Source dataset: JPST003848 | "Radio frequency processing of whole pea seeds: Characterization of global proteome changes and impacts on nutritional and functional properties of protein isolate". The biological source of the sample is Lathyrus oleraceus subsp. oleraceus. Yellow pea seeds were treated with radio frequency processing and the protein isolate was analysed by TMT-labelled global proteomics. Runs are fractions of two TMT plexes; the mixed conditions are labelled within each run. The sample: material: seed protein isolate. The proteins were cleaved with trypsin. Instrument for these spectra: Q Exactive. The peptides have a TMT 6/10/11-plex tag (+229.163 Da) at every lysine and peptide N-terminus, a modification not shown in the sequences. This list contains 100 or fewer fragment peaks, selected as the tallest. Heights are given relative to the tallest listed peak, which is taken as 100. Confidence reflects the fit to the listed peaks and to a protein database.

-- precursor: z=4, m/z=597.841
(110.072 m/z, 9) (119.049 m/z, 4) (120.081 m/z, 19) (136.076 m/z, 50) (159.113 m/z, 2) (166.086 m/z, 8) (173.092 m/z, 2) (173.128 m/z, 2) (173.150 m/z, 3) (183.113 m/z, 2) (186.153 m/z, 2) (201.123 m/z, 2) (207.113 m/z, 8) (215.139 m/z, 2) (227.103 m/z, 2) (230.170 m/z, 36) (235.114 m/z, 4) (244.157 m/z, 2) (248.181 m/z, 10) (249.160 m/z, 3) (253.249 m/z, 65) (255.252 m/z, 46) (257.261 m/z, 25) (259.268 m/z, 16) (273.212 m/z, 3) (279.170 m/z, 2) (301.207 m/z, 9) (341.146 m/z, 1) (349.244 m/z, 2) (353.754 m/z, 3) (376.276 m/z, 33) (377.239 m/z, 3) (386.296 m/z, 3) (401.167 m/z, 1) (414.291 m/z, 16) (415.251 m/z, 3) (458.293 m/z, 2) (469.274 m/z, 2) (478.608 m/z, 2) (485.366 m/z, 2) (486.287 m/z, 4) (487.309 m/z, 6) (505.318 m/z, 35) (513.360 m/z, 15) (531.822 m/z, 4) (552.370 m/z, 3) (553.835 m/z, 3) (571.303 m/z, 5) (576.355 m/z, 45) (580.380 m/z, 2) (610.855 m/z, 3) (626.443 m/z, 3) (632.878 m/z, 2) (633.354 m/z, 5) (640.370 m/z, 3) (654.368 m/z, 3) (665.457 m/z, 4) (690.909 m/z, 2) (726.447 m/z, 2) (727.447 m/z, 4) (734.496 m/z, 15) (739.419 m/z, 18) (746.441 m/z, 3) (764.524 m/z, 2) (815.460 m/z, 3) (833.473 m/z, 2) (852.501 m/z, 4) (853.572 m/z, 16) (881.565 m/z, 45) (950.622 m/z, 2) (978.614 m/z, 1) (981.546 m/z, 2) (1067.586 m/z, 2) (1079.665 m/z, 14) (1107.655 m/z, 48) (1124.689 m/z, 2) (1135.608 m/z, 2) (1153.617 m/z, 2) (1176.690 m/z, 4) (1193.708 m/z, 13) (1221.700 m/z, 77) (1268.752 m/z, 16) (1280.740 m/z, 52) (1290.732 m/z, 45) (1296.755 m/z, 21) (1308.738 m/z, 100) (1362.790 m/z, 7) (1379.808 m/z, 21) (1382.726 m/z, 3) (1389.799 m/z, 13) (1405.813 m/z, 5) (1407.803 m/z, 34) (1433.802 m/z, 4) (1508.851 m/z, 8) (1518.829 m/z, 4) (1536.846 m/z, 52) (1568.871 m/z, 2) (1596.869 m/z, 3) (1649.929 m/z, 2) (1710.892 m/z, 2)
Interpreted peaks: 376.276 is y_1 +K, 505.318 is y_2 +E, 576.355 is y_3 +A, 739.419 is y_4 +Y, 852.501 is y_5 +L, 981.546 is y_6 +E, 377.239 is b_1 +F, 734.496 is b_2 +K, 881.565 is b_3 +F, 978.614 is b_4 +P, 1107.655 is b_5 +E, 1221.700 is b_6 +N, 1308.738 is b_7 +S, 1407.803 is b_8 +V, 1536.846 is b_9 +E, 1649.929 is b_10 +L, 487.309 is y_2-H2O, 244.157 is y_2-H2O++, 1290.732 is b_7-H2O, 1389.799 is b_8-H2O, 1518.829 is b_9-H2O, 349.244 is a_1, 853.572 is a_3, 950.622 is a_4, 1079.665 is a_5, 1193.708 is a_6, 1280.740 is a_7, 1379.808 is a_8, 1508.851 is a_9, 227.103 is int. PE, 341.146 is int. PEN, 120.081 is imm(F), 136.076 is imm(Y), 230.170 is intact tag
Matches: {"FKFPENSVELYAEK": 0.99}
Modified residues: only the fixed ones; Calculated monoisotopic mass: 2387.3345 Da; Explained intensity: 67%; Bond coverage: 13 of 13; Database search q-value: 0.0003; Order not shown by the fragments: none